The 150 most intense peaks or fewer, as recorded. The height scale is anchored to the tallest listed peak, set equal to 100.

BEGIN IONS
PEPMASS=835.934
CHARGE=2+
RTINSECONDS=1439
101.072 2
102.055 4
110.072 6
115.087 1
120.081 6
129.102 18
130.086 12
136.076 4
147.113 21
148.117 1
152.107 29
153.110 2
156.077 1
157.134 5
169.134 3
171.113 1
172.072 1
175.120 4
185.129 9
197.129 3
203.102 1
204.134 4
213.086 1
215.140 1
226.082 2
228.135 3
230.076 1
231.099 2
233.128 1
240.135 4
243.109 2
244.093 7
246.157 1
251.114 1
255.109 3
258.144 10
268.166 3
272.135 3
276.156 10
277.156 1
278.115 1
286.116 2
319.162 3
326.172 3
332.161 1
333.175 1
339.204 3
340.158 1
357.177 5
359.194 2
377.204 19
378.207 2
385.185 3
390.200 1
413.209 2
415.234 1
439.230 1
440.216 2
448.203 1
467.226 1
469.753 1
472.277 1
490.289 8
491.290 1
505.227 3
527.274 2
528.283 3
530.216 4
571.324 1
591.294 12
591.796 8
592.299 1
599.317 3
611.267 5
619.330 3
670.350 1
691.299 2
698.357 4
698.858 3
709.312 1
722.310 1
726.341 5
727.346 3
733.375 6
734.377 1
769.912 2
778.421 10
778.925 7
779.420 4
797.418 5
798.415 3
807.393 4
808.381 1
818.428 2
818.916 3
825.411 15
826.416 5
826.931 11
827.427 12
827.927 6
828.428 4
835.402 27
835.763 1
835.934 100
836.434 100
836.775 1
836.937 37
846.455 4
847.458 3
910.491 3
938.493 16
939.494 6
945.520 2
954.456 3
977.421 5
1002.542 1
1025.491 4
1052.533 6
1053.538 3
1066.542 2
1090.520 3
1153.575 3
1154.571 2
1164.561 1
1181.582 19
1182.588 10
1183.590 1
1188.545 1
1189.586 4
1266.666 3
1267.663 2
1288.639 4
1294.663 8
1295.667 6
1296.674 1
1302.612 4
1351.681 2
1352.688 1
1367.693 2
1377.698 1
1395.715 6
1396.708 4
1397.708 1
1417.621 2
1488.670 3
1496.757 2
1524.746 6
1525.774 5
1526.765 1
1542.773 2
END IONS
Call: DREEK[+68.0262]VINELTEK (0.99)
Modified residues: crotonylation on K5
Formula: C71H119N19O27
Monoisotopic mass: 1669.8523 Da
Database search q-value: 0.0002
Protein match: Shikimate kinase 1 (aroK, P0A6D9)
Protein positions: 61-73
Neutral mass: 1669.853 Da
Order not shown by the fragments: none
Ion assignments:
147.113	y1 +K
276.156	y2 +E
377.204	y3 +T
490.289	y4 +L
619.330	y5 +E
733.375	y6 +N
846.455	y7 +I
945.520	y8 +V
571.324	y9^2 +K[+68.0262]
778.421	y12^2 +REE
272.135	b2 +DR
530.216	b4 +EE
726.341	b5 +K[+68.0262]
825.411	b6 +V
413.209	b6^2
938.493	b7 +I
469.753	b7^2
1052.533	b8 +N
1181.582	b9 +E
591.294	b9^2
1294.663	b10 +L
1395.715	b11 +T
698.357	b11^2
1524.746	b12 +E
129.102	y1-H2O
130.086	y1-NH3
258.144	y2-H2O
359.194	y3-H2O
472.277	y4-H2O
769.912	y12-NH3^2
255.109	b2-NH3
709.312	b5-NH3
807.393	b6-H2O
808.381	b6-NH3
1164.561	b9-NH3
1377.698	b11-H2O
797.418	a6
1266.666	a10
1496.757	a12
826.931	p-H2O^2
835.934	p^2
197.129	internal-LT-H2O
203.102	internal-TE-CO
213.086	internal-TE-H2O
215.140	internal-LT
226.082	internal-NE-H2O
228.135	internal-IN
231.099	internal-TE
244.093	internal-NE
326.172	internal-EK[+68.0262]
357.177	internal-INE
102.055	imm E
148.117	y1 M+1
277.156	y2 M+1
378.207	y3 M+1
491.290	y4 M+1
591.796	b9^2 M+1
592.299	b9^2 M+2
698.858	b11^2 M+1
727.346	b5 M+1
734.377	y6 M+1
778.925	y12^2 M+1
779.420	y12^2 M+2
798.415	a6 M+1
826.416	b6 M+1
827.427	p-H2O^2 M+1
827.927	p-H2O^2 M+2
828.428	p-H2O^2 M+3
836.434	p^2 M+1
836.937	p^2 M+2
847.458	y7 M+1
939.494	b7 M+1
1053.538	b8 M+1
1182.588	b9 M+1
1183.590	b9 M+2
1267.663	a10 M+1
1295.667	b10 M+1
1296.674	b10 M+2
1396.708	b11 M+1
1397.708	b11 M+2

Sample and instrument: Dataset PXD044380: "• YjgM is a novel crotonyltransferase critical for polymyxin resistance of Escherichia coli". The sample was sourced from Escherichia coli. The sample: material: whole-cell protein; genotype: wild type; extract: crotonyl-lysine peptide enrichment. The enzyme used for digestion was trypsin. Acquired on Q Exactive with HCD.